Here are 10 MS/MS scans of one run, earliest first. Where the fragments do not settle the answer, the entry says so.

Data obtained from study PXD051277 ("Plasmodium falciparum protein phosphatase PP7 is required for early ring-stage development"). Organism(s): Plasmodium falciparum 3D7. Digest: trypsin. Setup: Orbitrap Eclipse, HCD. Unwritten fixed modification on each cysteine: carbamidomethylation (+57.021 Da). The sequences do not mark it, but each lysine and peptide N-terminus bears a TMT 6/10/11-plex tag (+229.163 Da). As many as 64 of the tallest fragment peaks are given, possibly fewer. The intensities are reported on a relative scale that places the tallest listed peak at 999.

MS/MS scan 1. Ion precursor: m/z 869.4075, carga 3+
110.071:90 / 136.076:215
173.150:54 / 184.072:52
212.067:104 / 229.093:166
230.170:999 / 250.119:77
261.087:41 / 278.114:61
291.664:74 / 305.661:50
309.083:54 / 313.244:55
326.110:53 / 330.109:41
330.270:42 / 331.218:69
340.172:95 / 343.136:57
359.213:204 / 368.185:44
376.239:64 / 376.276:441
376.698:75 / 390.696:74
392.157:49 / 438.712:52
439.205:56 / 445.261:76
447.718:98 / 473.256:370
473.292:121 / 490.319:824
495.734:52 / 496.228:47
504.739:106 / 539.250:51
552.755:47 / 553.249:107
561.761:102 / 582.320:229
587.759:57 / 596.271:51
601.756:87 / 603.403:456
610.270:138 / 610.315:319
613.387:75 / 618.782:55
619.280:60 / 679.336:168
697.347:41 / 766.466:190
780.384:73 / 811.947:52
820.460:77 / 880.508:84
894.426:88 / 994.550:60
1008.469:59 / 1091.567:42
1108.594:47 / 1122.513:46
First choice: ENHST(+79.97)NNNNYNNNYINK isolated at M+1
How sure: 50%
Other possibilities: ENHS(+79.97)TNNNNYNNNYINK isolated at M+1 - 40%
The site of the modification is ambiguous.
Ions assigned under the best match: 376.276: y1+, 490.319: y2+, 603.403: y3+, 766.466: y4+, 880.508: y5+, 994.550: y6+, 1108.594: y7+, 359.213: b1+, 473.256: b2+, 610.315: b3+, 305.661: b3++, 697.347: b4+, 473.292: y2-NH3+, 1091.567: y7-NH3+, 679.336: b4-H2O+, 340.172: b4-H2O++, 780.384: b5-H3PO4+, 390.696: b5-H3PO4++, 894.426: b6-H3PO4+, 447.718: b6-H3PO4++, 1008.469: b7-H3PO4+, 504.739: b7-H3PO4++, 1122.513: b8-H3PO4+, 561.761: b8-H3PO4++, 618.782: b9-H3PO4++, 331.218: a1+, 445.261: a2+, 582.320: a3+, 229.093: NN internal, 250.119: NY-CO internal, 278.114: NY internal, 343.136: NNN internal, 392.157: NNY internal, 110.071: immonium H, 136.076: immonium Y, 230.170: intact tag, 619.280: b9-H3PO4++ isotope

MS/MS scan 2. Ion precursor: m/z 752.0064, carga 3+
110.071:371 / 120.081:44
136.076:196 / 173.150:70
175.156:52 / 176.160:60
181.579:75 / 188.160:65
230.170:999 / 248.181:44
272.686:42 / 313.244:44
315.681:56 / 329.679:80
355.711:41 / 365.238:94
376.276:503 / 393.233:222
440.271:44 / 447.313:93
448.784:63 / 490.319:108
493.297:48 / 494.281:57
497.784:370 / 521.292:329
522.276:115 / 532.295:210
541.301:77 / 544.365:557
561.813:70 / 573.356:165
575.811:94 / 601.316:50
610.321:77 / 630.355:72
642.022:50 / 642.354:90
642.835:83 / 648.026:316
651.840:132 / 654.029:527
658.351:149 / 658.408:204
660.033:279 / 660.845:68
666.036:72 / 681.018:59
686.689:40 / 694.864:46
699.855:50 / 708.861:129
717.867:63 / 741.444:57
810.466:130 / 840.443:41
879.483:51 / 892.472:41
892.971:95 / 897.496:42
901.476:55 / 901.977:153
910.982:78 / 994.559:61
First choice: YEKDS(+79.97)SS(+79.97)T(+79.97)NPAK
How sure: 65%
Other possibilities: YEKDSS(+79.97)S(+79.97)T(+79.97)NPAK - 20%; YEKDS(+79.97)S(+79.97)ST(+79.97)NPAK - 10%
The site of the modification is ambiguous.
Ions assigned under the best match: 376.276: y1+, 447.313: y2+, 544.365: y3+, 272.686: y3++, 658.408: y4+, 393.233: b1+, 522.276: b2+, 440.271: b3++, 994.559: b4+, 497.784: b4++, 741.444: y5-H3PO4+, 532.295: b5-H3PO4++, 575.811: b6-H3PO4++, 365.238: a1+, 494.281: a2+, 136.076: immonium Y, 230.170: intact tag

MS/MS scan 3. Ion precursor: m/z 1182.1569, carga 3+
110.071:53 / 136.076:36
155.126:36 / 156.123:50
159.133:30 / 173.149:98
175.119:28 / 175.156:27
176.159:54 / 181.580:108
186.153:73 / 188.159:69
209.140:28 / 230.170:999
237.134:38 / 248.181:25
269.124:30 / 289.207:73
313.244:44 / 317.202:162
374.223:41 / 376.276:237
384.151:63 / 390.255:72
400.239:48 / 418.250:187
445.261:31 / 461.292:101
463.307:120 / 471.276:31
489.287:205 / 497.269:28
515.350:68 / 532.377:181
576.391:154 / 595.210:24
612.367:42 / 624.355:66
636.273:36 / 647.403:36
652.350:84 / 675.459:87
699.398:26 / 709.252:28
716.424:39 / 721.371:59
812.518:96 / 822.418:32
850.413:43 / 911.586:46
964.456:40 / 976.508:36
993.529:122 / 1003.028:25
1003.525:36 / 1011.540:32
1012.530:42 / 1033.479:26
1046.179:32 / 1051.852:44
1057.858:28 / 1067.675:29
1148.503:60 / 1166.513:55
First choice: STAYS(+79.97)ENS(+79.97)DIS(+79.97)NNKEDYNS(+79.97)DRK
How sure: 90%
Other possibilities: STAYS(+79.97)ENSDIS(+79.97)NNKEDY(+79.97)NS(+79.97)DRK - 10%
The site of the modification is ambiguous.
PTMs: phosphorylation on S5, phosphorylation on S8, phosphorylation on S11 and phosphorylation on S19
Molecular formula: C126[13C]12H221N34[15N]3O63P4
Ions assigned under the best match: 376.276: y1+, 532.377: y2+, 647.403: y3+, 317.202: b1+, 418.250: b2+, 489.287: b3+, 652.350: b4+, 515.350: y2-NH3+, 716.424: y4-H3PO4+, 993.529: y6-H3PO4+, 497.269: y6-H3PO4++, 400.239: b2-H2O+, 471.276: b3-H2O+, 721.371: b5-H3PO4+, 850.413: b6-H3PO4+, 964.456: b7-H3PO4+, 289.207: a1+, 390.255: a2+, 461.292: a3+, 624.355: a4+, 136.076: immonium Y, 230.170: intact tag

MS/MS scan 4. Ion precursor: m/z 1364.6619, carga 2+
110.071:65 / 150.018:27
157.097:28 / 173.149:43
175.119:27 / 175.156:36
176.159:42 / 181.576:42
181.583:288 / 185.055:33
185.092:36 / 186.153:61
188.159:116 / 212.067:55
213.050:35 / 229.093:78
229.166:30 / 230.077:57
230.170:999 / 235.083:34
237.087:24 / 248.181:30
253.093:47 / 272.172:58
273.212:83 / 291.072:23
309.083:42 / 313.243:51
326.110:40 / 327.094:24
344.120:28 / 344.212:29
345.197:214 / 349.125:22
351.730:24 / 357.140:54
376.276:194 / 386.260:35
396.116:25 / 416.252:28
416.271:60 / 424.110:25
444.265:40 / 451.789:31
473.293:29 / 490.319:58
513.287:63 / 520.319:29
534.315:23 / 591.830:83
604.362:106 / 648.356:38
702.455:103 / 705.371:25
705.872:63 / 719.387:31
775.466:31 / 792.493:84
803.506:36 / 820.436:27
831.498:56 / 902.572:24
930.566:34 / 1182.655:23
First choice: DVS(+79.97)YNKEEEQFTDNNK isolated at M+1
How sure: 85%
Other possibilities: DVSY(+79.97)NKEEEQFTDNNK isolated at M+1 - 10%
The site of the modification is ambiguous.
PTMs: phosphorylation on S3
Molecular formula: C106[13C]12H183N25[15N]3O43P
Ions assigned under the best match: 376.276: y1+, 490.319: y2+, 604.362: y3+, 719.387: y4+, 820.436: y5+, 345.197: b1+, 444.265: b2+, 473.293: y2-NH3+, 513.287: b3-H3PO4+, 416.271: a2+, 230.170: intact tag

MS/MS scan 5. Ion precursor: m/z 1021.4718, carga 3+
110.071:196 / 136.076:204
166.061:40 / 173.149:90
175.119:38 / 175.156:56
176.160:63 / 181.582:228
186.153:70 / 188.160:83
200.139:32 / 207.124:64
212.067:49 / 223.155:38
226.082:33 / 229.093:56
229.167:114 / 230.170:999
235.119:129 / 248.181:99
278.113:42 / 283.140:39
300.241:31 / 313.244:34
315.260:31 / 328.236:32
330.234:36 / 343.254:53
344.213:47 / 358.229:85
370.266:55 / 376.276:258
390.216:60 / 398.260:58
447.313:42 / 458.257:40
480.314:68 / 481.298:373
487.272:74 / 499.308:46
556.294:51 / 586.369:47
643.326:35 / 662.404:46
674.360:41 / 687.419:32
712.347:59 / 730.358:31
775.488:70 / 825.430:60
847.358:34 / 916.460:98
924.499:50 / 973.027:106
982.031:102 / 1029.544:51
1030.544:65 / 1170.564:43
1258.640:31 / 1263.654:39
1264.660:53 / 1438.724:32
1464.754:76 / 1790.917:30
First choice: QES(+79.97)SSLVYNNLSS(+79.97)PHINQGINNTR isolated at M+1
How sure: 35%
Other possibilities: QES(+79.97)SSLVY(+79.97)NNLSSPHINQGINNTR isolated at M+1 - 10%; QES(+79.97)SSLVYNNLS(+79.97)SPHINQGINNTR isolated at M+1 - 5%; QESS(+79.97)SLVYNNLSS(+79.97)PHINQGINNTR isolated at M+1 - 5%
The site of the modification is ambiguous.
Ions assigned under the best match: 175.119: y1+, 674.360: y6+, 916.460: y8+, 1029.544: y9+, 1263.654: y11+, 358.229: b1+, 487.272: b2+, 556.294: b3-H3PO4+, 643.326: b4-H3PO4+, 730.358: b5-H3PO4+, 330.234: a1+, 110.071: immonium H, 136.076: immonium Y, 230.170: intact tag, 1030.544: y9+ isotope, 1264.660: y11+ isotope

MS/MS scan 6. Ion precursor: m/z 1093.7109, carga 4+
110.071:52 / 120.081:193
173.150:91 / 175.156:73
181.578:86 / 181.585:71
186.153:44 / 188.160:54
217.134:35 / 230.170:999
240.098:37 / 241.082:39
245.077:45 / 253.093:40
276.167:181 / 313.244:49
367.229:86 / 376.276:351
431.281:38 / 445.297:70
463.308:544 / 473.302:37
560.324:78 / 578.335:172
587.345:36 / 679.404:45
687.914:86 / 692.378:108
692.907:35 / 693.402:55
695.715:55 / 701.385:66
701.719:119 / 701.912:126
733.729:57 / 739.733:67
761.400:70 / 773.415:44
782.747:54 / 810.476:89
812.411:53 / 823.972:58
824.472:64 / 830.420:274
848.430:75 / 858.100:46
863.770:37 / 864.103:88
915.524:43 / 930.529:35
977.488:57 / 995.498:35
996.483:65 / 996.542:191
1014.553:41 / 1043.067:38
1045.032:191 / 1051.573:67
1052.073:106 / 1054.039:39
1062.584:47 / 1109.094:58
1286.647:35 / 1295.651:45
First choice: SRQGTQASKPFLS(+79.97)SADNEEDEES(+79.97)S(+79.97)FSS(+79.97)NDSK
How sure: 65%
Other possibilities: SRQGTQASKPFLSS(+79.97)ADNEEDEES(+79.97)S(+79.97)FS(+79.97)SNDSK - 10%; SRQGTQASKPFLS(+79.97)SADNEEDEES(+79.97)S(+79.97)FS(+79.97)SNDSK - 10%
The site of the modification is ambiguous.
Ions assigned under the best match: 376.276: y1+, 463.308: y2+, 578.335: y3+, 692.378: y4+, 473.302: b2+, 701.912: b9++, 823.972: b11++, 587.345: b12+++, 445.297: y2-H2O+, 560.324: y3-H2O+, 761.400: y5-H3PO4+, 848.430: y6-H3PO4+, 995.498: y7-H3PO4+, 692.907: b9-H2O++, 693.402: b9-NH3++, 1051.573: b16-H3PO4++, 120.081: immonium F, 230.170: intact tag, 824.472: b11++ isotope, 1052.073: b16-H3PO4++ isotope

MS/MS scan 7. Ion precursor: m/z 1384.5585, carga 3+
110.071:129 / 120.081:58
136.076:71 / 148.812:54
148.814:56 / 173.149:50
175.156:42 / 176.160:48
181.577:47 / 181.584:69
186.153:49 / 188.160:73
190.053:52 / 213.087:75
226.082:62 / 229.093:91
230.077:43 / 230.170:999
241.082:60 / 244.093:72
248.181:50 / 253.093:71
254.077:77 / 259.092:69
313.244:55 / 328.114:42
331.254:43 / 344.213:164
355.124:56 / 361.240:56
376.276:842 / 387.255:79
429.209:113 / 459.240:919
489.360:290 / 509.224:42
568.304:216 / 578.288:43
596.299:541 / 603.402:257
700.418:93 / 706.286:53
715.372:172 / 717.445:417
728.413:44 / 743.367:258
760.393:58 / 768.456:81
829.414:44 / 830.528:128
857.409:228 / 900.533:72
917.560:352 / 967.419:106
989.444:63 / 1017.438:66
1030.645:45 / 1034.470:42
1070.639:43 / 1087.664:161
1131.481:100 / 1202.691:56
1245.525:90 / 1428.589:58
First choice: NDHFNCNNS(+79.97)NIS(+79.97)S(+79.97)DENENNM(+15.99)NDGISINNIK
How sure: 85%
Other possibilities: -
PTMs: phosphorylation on S9, phosphorylation on S12, phosphorylation on S13 and oxidation on M20
Molecular formula: C151[13C]8H252N47[15N]2O71P3S2
Ions assigned: 376.276: y1+, 489.360: y2+, 603.402: y3+, 717.445: y4+, 830.528: y5+, 917.560: y6+, 1030.645: y7+, 1087.664: y8+, 1202.691: y9+, 344.213: b1+, 459.240: b2+, 596.299: b3+, 743.367: b4+, 857.409: b5+, 429.209: b5++, 1017.438: b6+, 509.224: b6++, 1131.481: b7+, 1245.525: b8+, 700.418: y4-NH3+, 900.533: y6-NH3+, 1070.639: y8-NH3+, 578.288: b3-H2O+, 1428.589: b10-H3PO4+, 568.304: a3+, 715.372: a4+, 829.414: a5+, 989.444: a6+, 226.082: EN-H2O internal, 229.093: NN internal, 230.077: ND internal, 244.093: EN internal, 253.093: DH internal, 110.071: immonium H, 120.081: immonium F, 230.170: intact tag

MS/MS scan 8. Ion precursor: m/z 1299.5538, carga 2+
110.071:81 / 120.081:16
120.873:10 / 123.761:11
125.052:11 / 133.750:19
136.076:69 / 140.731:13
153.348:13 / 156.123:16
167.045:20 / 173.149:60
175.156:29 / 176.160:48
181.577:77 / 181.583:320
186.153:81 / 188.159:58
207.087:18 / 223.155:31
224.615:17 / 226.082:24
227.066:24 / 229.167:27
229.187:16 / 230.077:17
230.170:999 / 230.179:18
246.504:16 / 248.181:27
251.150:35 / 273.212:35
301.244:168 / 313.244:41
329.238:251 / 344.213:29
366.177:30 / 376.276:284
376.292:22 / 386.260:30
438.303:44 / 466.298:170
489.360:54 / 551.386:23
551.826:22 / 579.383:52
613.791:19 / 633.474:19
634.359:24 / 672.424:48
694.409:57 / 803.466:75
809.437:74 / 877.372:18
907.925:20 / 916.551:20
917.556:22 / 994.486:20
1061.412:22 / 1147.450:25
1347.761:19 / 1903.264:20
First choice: VHIDDS(+79.97)DSY(+79.97)YIMS(+79.97)NIK
How sure: 25%
Other possibilities: VHIDDS(+79.97)DS(+79.97)YYIMS(+79.97)NIK - 20%; VHIDDS(+79.97)DSYY(+79.97)IMS(+79.97)NIK - 15%; VHIDDSDS(+79.97)Y(+79.97)YIMS(+79.97)NIK - 10%
The site of the modification is ambiguous.
Ions assigned under the best match: 376.276: y1+, 489.360: y2+, 329.238: b1+, 466.298: b2+, 579.383: b3+, 694.409: b4+, 809.437: b5+, 672.424: y4-H3PO4+, 803.466: y5-H3PO4+, 916.551: y6-H3PO4+, 301.244: a1+, 438.303: a2+, 551.386: a3+, 366.177: HID internal, 110.071: immonium H, 136.076: immonium Y, 230.170: intact tag, 917.556: y6-H3PO4+ isotope

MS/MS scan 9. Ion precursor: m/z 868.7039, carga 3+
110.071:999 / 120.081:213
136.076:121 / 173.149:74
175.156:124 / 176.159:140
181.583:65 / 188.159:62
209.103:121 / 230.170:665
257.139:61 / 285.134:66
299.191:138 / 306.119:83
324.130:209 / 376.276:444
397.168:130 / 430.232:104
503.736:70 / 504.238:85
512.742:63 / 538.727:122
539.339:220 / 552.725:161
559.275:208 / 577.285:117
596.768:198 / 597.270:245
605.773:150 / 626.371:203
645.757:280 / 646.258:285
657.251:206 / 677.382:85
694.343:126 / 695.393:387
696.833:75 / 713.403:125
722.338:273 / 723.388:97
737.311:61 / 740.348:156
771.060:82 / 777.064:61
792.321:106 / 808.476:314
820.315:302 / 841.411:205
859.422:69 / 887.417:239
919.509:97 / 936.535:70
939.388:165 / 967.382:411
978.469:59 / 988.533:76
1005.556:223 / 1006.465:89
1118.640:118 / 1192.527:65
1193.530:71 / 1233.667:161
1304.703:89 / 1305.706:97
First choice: no confident match

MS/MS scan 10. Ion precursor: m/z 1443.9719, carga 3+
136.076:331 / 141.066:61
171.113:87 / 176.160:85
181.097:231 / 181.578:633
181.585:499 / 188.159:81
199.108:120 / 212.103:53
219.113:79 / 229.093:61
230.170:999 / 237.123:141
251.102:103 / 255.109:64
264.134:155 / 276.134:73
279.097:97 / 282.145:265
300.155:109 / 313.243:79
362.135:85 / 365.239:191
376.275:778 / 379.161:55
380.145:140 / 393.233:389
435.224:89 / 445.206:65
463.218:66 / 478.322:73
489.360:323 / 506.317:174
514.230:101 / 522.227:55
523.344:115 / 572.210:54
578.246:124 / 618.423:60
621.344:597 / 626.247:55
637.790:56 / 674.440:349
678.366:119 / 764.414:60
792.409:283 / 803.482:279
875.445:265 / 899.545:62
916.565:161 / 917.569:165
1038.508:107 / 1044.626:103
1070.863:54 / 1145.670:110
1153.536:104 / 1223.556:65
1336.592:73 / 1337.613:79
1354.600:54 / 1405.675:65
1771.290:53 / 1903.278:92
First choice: YIDGNT(+79.97)YDS(+79.97)NIYS(+79.97)ANNGIPTTYDYTQIEGQLK
How sure: 20%
Other possibilities: YIDGNT(+79.97)YDS(+79.97)NIYSANNGIPT(+79.97)TYDYTQIEGQLK - 15%; YIDGNT(+79.97)YDS(+79.97)NIYSANNGIPTT(+79.97)YDYTQIEGQLK - 15%; YIDGNT(+79.97)YDS(+79.97)NIYSANNGIPTTYDY(+79.97)TQIEGQLK - 10%
The site of the modification is ambiguous.
Ions assigned under the best match: 376.275: y1+, 489.360: y2+, 674.440: y4+, 803.482: y5+, 916.565: y6+, 1044.626: y7+, 1145.670: y8+, 393.233: b1+, 506.317: b2+, 621.344: b3+, 678.366: b4+, 792.409: b5+, 899.545: y6-NH3+, 875.445: b6-H3PO4+, 1038.508: b7-H3PO4+, 1153.536: b8-H3PO4+, 365.239: a1+, 478.322: a2+, 764.414: a5+, 171.113: GI internal, 181.097: PT-H2O internal, 199.108: PT internal, 229.093: NN internal, 251.102: YD-CO internal, 279.097: YD internal, 282.145: PTT-H2O internal, 300.155: PTT internal, 362.135: TYD-H2O internal, 380.145: TYD internal, 463.218: PTTY internal, 578.246: PTTYD internal, 136.076: immonium Y, 230.170: intact tag, 917.569: y6+ isotope